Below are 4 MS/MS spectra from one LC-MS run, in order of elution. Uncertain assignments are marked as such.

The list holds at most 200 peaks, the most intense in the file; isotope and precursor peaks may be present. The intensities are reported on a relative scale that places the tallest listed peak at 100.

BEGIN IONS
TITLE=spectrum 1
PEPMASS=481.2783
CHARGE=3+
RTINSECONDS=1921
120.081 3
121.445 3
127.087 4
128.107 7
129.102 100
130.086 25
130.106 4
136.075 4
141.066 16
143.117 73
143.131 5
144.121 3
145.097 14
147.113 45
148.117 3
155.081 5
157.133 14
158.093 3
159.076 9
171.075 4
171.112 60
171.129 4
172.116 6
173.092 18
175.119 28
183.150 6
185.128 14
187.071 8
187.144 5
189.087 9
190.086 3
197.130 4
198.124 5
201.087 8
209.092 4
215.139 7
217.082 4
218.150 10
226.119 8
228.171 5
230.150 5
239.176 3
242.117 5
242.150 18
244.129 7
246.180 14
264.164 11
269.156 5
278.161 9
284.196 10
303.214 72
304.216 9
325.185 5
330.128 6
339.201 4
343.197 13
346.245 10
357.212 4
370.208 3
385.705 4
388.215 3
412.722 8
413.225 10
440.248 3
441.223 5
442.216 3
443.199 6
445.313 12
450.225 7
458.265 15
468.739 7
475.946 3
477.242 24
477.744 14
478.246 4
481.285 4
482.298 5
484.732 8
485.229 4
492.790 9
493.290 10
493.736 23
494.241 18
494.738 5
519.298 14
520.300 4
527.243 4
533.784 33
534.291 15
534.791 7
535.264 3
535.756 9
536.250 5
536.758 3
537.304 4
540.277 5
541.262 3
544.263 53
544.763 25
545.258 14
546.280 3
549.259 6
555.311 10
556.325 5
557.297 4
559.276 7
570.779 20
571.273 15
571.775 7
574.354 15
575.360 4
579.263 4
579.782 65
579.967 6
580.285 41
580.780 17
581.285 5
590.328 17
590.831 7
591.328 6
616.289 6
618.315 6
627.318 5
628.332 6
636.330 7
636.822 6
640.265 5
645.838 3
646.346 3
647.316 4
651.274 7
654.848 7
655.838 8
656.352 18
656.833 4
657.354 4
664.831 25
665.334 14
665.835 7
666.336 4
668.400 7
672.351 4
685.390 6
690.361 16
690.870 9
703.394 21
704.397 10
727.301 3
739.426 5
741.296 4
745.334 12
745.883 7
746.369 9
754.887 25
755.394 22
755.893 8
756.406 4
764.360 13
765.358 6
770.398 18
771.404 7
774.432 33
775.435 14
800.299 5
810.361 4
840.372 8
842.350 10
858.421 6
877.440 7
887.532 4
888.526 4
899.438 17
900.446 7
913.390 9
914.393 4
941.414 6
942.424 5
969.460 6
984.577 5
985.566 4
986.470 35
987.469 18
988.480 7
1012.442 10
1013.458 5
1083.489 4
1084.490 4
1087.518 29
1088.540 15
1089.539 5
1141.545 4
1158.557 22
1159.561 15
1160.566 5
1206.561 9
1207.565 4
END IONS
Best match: N[Deamidated]KITPLAEEVKAK (prob. 0.99)
Backbone bonds with an ion: 11 of 12
Protein: Apolipoprotein A-I (LOC127362115, A0A8P4GDQ8)
Neutral mass: 1440.813 Da
Peak labels: y1-18 at 129.102, y1-17 at 130.086, y1-18 M+1 at 130.106, y1 at 147.113, y1 M+1 at 148.117, y2 at 218.150, b2-18 at 226.119, b2 at 244.129, b5-18^2+ at 269.156, b5^2+ at 278.161, b3-18 at 339.201, y6-18^2+ at 343.197, y3 at 346.245, b3 at 357.212, b4-18 at 440.248, y4 at 445.313, b4 at 458.265, y9^2+ at 492.790, y9^2+ M+1 at 493.290, b5-18 at 537.304, b10-17^2+ at 540.277, b5 at 555.311, y5 at 574.354, y5 M+1 at 575.360, b6 at 668.400, y6-18 at 685.390, y6 at 703.394, y6 M+1 at 704.397, b7 at 739.426, y7 at 774.432, y7 M+1 at 775.435, y8 at 887.532, y9 at 984.577

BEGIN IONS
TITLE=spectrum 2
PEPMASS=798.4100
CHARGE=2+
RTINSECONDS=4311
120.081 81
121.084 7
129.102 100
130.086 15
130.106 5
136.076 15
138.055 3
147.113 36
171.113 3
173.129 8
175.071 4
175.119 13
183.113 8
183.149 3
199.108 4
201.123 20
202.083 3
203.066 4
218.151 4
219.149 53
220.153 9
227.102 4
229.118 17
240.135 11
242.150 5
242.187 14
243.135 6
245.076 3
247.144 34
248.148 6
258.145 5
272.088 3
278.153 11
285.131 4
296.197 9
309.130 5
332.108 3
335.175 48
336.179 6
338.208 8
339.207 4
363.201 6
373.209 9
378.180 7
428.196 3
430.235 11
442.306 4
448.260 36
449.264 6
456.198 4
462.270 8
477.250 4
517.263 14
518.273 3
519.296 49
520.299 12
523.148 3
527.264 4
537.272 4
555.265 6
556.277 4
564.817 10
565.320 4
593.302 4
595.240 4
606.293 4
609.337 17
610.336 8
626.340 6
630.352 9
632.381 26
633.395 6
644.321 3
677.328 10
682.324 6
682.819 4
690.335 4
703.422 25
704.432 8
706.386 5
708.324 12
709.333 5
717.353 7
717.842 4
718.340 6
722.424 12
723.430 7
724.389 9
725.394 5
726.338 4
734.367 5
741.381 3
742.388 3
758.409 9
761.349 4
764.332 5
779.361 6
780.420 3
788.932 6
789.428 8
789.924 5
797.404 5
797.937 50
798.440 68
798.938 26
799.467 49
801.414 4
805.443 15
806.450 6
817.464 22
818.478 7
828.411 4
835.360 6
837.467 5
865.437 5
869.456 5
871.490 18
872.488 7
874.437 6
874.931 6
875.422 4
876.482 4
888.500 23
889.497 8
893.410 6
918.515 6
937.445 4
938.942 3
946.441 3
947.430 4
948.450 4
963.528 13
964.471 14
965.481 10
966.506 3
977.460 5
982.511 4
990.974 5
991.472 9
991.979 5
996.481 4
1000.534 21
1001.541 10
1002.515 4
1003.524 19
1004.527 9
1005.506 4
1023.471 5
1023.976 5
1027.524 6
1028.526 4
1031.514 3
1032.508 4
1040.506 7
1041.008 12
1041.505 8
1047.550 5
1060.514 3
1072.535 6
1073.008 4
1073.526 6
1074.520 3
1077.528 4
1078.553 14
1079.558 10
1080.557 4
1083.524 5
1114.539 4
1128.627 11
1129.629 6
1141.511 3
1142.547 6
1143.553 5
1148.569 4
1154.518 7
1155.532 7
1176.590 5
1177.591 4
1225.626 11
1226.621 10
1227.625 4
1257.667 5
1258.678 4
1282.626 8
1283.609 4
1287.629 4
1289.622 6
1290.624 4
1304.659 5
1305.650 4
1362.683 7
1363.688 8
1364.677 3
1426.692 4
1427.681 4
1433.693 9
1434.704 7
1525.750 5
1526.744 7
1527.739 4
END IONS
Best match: LSLKC[Trioxidation]DANALALGMK (prob. 0.90)
Backbone bonds with an ion: 12 of 14
Protein: Vitellogenin domain-containing protein (apobb.1, A0A8C4GX89)
Neutral mass: 1594.805 Da
Peak labels: y1-18 at 129.102, y1-17 at 130.086, y1-18 M+1 at 130.106, y1 at 147.113, a2 at 173.129, b2-18 at 183.113, b2 at 201.123, int ALG at 242.150, y2 at 278.153, b3-18 at 296.197, y3 at 335.175, y3 M+1 at 336.179, b4 at 442.306, y4 at 448.260, y4 M+1 at 449.264, y5 at 519.296, y5 M+1 at 520.299, b5 at 593.302, y6 at 632.381, y7 at 703.422, y7 M+1 at 704.432, b6 at 708.324, b6 M+1 at 709.333, b7-18 at 761.349, b7 at 779.361, y8 at 817.464, y9 at 888.500, y9 M+1 at 889.497, b8 at 893.410, y10 at 1003.524, y10 M+1 at 1004.527, b10 at 1077.528, b11 at 1148.569, y11 at 1154.518

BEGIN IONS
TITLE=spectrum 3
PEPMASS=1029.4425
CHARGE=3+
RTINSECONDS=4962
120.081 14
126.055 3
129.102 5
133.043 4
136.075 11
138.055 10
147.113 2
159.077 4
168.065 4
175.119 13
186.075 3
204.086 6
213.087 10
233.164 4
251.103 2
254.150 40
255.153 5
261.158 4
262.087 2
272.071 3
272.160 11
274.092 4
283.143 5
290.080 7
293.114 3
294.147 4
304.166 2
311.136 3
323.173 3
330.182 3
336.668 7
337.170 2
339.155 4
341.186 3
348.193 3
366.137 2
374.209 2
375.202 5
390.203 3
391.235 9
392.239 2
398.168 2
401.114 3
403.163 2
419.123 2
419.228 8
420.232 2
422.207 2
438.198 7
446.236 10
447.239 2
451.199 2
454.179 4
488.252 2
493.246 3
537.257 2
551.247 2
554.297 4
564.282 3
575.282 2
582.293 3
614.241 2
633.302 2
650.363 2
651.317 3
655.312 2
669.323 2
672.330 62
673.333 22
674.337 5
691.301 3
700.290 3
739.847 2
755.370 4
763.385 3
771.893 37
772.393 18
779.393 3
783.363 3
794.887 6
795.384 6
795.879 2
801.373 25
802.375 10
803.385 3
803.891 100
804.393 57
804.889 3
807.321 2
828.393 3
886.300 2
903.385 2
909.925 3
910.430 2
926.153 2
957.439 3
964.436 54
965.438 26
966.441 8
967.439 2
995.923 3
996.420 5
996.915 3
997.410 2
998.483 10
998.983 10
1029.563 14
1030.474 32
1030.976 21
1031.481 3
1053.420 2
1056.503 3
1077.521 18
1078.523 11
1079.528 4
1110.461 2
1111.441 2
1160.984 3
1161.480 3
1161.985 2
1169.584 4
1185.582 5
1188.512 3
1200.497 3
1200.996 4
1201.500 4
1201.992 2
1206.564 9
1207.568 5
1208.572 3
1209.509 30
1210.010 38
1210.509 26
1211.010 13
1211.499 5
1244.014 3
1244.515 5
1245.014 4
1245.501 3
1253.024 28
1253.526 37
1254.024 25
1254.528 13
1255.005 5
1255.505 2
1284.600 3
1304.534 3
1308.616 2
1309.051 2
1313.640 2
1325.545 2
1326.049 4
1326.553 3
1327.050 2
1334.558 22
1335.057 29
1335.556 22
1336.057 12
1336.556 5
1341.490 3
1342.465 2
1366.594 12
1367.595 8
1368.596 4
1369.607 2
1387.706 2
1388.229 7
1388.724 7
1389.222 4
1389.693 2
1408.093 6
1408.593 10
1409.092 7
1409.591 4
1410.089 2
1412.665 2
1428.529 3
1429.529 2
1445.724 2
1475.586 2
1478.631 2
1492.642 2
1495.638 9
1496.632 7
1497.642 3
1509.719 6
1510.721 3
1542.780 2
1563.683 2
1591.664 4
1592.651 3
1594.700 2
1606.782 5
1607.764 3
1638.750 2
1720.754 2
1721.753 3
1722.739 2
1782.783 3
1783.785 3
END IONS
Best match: ASLFYSPTNDADTSVEC[Carbamidomethyl]EIYEPEAAER plus a sodium ion in place of a proton (+21.982 Da), site not determined (prob. 0.90)
Protein: Cystatin fetuin-B-type domain-containing protein (A0A8P4G3X5)
Neutral mass: 3085.306 Da
Peak labels: F immonium at 120.081, C(cam) immonium at 133.043, Y immonium at 136.075, b2 at 159.077, y1 at 175.119, int LF-28 at 233.164, int YS at 251.103, b3-18 at 254.150, b3-18 M+1 at 255.153, int LF at 261.158, int EC[Carbamidomethyl]-28 at 262.087, int EC[Carbamidomethyl]-18 at 272.071, b3 at 272.160, int EC[Carbamidomethyl] at 290.080, int YE at 293.114, y2 at 304.166, int SLF-18 at 330.182, y6^2+ at 336.668, y6^2+ M+1 at 337.170, int SLF at 348.193, y3 at 375.202, a4 at 391.235, a4 M+1 at 392.239, int FYS at 398.168, int EC[Carbamidomethyl]E-18 at 401.114, int C[Carbamidomethyl]EI at 403.163, int EC[Carbamidomethyl]E at 419.123, b4 at 419.228, b4 M+1 at 420.232, y4 at 446.236, y4 M+1 at 447.239, a5 at 554.297, b5-18 at 564.282, y5 at 575.282, b5 at 582.293, b6-18 at 651.317, y6-17 at 655.312, b6 at 669.323, y6 at 672.330, y6 M+1 at 673.333, y6 M+2 at 674.337, y7-18 at 783.363, y7 at 801.373, y7 M+1 at 802.375, y7 M+2 at 803.385, y8 at 964.436, y8 M+1 at 965.438, y8 M+2 at 966.441, y8 M+3 at 967.439, y17^2+ at 995.923, y17^2+ M+1 at 996.420, y17^2+ M+2 at 996.915, y17^2+ M+3 at 997.410, y18^2+ at 1053.420, y9 at 1077.521, y9 M+1 at 1078.523, y9 M+2 at 1079.528, y19^2+ at 1110.461, y20^2+ at 1160.984, y20^2+ M+1 at 1161.480, y20^2+ M+2 at 1161.985, y21-18^2+ at 1200.497, y21-17^2+ at 1200.996, y21-17^2+ M+1 at 1201.500, y21-17^2+ M+2 at 1201.992, y10 at 1206.564, y10 M+1 at 1207.568, y10 M+2 at 1208.572, y21^2+ at 1209.509, y21^2+ M+1 at 1210.010, y21^2+ M+2 at 1210.509, y21^2+ M+3 at 1211.010, y22-18^2+ at 1244.014, y22-18^2+ M+1 at 1244.515, y22-18^2+ M+2 at 1245.014, y22^2+ at 1253.024, y22^2+ M+1 at 1253.526, y22^2+ M+2 at 1254.024, y22^2+ M+3 at 1254.528, b12 at 1304.534, y23-18^2+ at 1325.545, y23-17^2+ at 1326.049, y23-17^2+ M+1 at 1326.553, y23-17^2+ M+2 at 1327.050, y23^2+ at 1334.558, y23^2+ M+1 at 1335.057, y23^2+ M+2 at 1335.556, y23^2+ M+3 at 1336.057, y11 at 1366.594, y11 M+1 at 1367.595, y11 M+2 at 1368.596, y11 M+3 at 1369.607, y24^2+ at 1408.093, y24^2+ M+1 at 1408.593, y24^2+ M+2 at 1409.092, y24^2+ M+3 at 1409.591, b14-17 at 1475.586, y12 at 1495.638, y12 M+1 at 1496.632, y12 M+2 at 1497.642, y13 at 1594.700, b16 at 1720.754, b16 M+1 at 1721.753, y15 at 1782.783, y15 M+1 at 1783.785

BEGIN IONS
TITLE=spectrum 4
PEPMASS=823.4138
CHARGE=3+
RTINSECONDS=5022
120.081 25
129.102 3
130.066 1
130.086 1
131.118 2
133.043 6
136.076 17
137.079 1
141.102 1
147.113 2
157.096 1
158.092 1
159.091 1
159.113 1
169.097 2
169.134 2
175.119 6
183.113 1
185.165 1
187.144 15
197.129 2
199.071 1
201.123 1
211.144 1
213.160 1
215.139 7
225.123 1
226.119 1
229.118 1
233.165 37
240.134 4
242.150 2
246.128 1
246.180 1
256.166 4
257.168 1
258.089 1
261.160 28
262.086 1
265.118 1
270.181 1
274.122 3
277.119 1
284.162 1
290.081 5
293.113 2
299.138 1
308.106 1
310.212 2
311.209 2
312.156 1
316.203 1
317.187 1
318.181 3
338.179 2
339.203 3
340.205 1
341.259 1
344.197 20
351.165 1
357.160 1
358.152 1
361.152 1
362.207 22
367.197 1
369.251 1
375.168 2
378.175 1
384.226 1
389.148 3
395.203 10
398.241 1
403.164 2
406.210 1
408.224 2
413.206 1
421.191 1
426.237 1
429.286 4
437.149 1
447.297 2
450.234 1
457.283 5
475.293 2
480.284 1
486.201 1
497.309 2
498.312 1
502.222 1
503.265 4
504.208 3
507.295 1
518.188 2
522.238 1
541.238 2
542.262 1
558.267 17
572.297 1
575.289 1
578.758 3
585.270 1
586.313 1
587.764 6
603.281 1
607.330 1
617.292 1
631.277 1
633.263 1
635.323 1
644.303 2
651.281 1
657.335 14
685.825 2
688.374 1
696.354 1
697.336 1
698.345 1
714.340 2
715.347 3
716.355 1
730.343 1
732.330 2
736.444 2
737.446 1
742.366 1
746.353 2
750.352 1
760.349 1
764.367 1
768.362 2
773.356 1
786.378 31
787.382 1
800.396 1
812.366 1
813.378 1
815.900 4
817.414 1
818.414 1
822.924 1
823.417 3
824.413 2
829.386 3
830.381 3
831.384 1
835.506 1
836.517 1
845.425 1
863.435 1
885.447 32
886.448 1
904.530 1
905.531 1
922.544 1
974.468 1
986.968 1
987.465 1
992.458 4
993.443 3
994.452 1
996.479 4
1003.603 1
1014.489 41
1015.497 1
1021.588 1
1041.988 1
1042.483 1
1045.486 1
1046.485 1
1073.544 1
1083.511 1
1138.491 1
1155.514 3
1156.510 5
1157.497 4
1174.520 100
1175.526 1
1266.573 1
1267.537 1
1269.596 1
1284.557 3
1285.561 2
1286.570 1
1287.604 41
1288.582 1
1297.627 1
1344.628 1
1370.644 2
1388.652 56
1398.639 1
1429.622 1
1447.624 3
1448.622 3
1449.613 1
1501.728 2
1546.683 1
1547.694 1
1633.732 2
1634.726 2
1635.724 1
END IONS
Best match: VGVLQPAAVSVYEYYDQT[Dehydrated]PC[Carbamidomethyl]VK (prob. 0.20) / VGVLQPAAVSVYEYYD[Dehydrated]QTPC[Carbamidomethyl]VK (prob. 0.10) / none of these (prob. 0.70)
The doubt is over which residue is modified.
Neutral mass: 2467.220 Da
Peak labels (best match): a2 at 129.102, y1-17 at 130.086, C(cam) immonium at 133.043, Y immonium at 136.076, Y immonium M+1 at 137.079, y1 at 147.113, b2 at 157.096, y2 at 246.180, b3 at 256.166, b3 M+1 at 257.168, b4 at 369.251, y3 at 406.210, b5-17 at 480.284, b5 at 497.309, b5 M+1 at 498.312, y4 at 503.265, y6-18 at 696.354, y6-17 at 697.336, y6-17 M+1 at 698.345, b8 at 736.444, b8 M+1 at 737.446, y7-17 at 812.366, prec-18^3+ at 817.414, prec^3+ at 823.417, y7 at 829.386, b9 at 835.506, b10-18 at 904.530, b10-18 M+1 at 905.531, b10 at 922.544, y8 at 992.458, b11-18 at 1003.603, y18-17^2+ at 1041.988, y18-17^2+ M+1 at 1042.483, y9-17 at 1138.491, y9 at 1155.514, y10-17 at 1267.537, y10 at 1284.557, y10 M+1 at 1285.561, y10 M+2 at 1286.570, y11-18 at 1429.622, y11 at 1447.624, y11 M+1 at 1448.622, y11 M+2 at 1449.613, y12 at 1546.683, y12 M+1 at 1547.694, y13 at 1633.732, y13 M+1 at 1634.726, y13 M+2 at 1635.724

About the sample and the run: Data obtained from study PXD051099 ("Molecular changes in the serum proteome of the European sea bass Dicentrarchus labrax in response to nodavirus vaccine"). The sample comes from Dicentrarchus labrax. Experimental condition: material: blood serum. The digesting enzyme was trypsin. The peptides were measured on Orbitrap Exploris 480.